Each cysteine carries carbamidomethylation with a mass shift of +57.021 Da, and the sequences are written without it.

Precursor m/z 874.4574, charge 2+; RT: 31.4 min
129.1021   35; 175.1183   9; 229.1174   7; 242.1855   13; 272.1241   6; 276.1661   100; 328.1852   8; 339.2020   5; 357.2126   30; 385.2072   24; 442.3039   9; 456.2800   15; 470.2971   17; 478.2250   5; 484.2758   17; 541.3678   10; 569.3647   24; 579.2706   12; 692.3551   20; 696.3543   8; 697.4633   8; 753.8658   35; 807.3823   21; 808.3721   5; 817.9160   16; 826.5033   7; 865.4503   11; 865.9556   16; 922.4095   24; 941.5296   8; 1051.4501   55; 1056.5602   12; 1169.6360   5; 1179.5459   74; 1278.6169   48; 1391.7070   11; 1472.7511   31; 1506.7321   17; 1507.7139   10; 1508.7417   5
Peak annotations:
175.12  y1+ +R
276.17  y2+ +T
478.23  y4+ +SD
579.27  y5+ +T
692.36  y6+ +I
807.38  y7+ +D
922.41  y8+ +D
1051.45  y9+ +E
1179.55  y10+ +K
1278.62  y11+ +V
1391.71  y12+ +I
696.35  y12++
1506.73  y13+ +D
753.87  y13++
817.92  y14++ +K
242.19  b2+ +IK
357.21  b3+ +D
470.30  b4+ +I
569.36  b5+ +V
697.46  b6+ +K
826.50  b7+ +E
941.53  b8+ +D
1056.56  b9+ +D
1169.64  b10+ +I
1472.75  b13+ +TSD
339.20  b3-H2O+
442.30  a4+
541.37  a5+
865.45  precursor-H2O++
229.12  DI internal
328.19  DIV internal
456.28  KDIV internal
865.96  precursor-H2O++ isotope
Peptide call: IKDIVKEDDITSDTR (99%)
Elemental formula: C73H126N20O29; Monoisotopic mass: 1746.9000 Da; Neutral mass: 1746.900 Da

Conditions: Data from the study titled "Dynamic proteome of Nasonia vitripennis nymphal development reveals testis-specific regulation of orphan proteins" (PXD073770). The sample under study is from Nasonia vitripennis. Cleaved with trypsin. What were the spectra measured on? Q Exactive HF.